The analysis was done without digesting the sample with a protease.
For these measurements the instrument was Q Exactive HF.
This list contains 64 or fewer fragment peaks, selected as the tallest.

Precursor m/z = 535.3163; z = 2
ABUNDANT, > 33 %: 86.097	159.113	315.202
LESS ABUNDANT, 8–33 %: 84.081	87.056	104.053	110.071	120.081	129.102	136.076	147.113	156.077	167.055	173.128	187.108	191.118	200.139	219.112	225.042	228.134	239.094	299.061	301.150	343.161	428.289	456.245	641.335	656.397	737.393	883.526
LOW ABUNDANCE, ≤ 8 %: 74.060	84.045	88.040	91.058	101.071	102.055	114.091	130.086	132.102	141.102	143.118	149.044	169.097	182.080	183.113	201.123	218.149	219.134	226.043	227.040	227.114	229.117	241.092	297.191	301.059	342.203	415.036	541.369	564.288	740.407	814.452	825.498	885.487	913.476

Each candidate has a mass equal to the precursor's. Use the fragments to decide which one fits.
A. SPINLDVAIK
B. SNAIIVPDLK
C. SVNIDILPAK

Best fit: C
Ion matches (b and y): 1 for A, 1 for B and 9 for C.

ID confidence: 99%
Ion assignments: a2 (159.113); L/I immonium (86.097); y3 (315.202); b2 (187.108); y1-H2O (129.102); y2-H2O (200.139); N immonium (87.056); int. NID (343.161); K-NH3 immonium (84.081); y1 (147.113); y6 (656.397); b3 (301.150); y4 (428.289); int. NI (228.134); int. NIDI (456.245); y8 (883.526); y2-NH3 (201.123); b2-H2O (169.097); y2 (218.149); int. ID (229.117); y1-NH3 (130.086); D immonium (88.040); int. IDI (342.203); y3-H2O (297.191); y5 (541.369)